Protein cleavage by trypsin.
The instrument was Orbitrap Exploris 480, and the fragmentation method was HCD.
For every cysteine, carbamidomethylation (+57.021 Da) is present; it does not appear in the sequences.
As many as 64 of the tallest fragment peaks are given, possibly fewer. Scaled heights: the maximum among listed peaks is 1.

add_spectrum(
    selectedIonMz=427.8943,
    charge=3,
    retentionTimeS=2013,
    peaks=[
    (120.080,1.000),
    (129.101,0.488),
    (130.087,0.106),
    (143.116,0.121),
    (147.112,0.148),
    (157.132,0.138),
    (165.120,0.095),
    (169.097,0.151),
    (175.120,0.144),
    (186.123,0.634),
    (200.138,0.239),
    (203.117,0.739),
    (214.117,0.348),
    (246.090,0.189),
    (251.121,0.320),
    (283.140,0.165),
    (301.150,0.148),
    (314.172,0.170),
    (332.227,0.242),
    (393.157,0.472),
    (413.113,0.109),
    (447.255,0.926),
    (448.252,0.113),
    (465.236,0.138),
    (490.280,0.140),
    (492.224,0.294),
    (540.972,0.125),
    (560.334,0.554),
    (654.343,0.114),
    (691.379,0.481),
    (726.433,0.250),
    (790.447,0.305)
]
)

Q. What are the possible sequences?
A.
  FMNVVMLDGKK (almost certain)

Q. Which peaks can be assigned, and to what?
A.
120.080 → imm. F
129.101 → y(1)-H2O+
130.087 → y(1)-NH3+
147.112 → y(1)+
186.123 → int(GK)
214.117 → int(NV)
246.090 → int(MN)
251.121 → a(2)+
301.150 → int(DGK)
332.227 → y(3)+
393.157 → b(3)+
447.255 → y(4)+
492.224 → b(4)+
560.334 → y(5)+
691.379 → y(6)+
790.447 → y(7)+